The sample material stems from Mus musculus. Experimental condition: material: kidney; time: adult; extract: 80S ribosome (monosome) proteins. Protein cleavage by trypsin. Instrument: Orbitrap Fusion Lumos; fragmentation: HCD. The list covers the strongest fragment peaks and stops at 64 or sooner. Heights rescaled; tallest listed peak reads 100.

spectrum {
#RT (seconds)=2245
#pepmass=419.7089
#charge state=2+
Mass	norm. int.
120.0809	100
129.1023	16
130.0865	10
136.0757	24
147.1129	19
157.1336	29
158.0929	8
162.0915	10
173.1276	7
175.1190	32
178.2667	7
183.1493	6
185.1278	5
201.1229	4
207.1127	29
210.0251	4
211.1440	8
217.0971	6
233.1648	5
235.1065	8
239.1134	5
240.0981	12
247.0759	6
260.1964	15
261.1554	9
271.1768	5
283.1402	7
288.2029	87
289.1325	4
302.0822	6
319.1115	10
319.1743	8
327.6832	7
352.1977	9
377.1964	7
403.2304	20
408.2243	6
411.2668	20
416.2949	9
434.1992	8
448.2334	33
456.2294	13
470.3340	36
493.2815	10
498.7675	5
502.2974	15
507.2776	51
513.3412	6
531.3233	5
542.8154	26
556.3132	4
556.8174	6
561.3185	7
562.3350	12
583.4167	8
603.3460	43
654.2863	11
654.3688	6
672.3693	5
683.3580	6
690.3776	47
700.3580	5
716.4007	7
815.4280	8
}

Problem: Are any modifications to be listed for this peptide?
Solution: No.

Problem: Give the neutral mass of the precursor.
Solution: Neutral mass = 2 × (m/z − 1.00728) = 837.403 Da.

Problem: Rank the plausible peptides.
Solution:
#1 AIDMFNK (fairly confident)

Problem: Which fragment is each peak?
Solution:
- 120.08: imm(F)
- 129.10: y1-H2O
- 130.09: y1-NH3
- 147.11: y1
- 157.13: a2
- 185.13: b2
- 261.16: y2
- 408.22: y3
- 654.29: y5

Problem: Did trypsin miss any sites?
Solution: None present.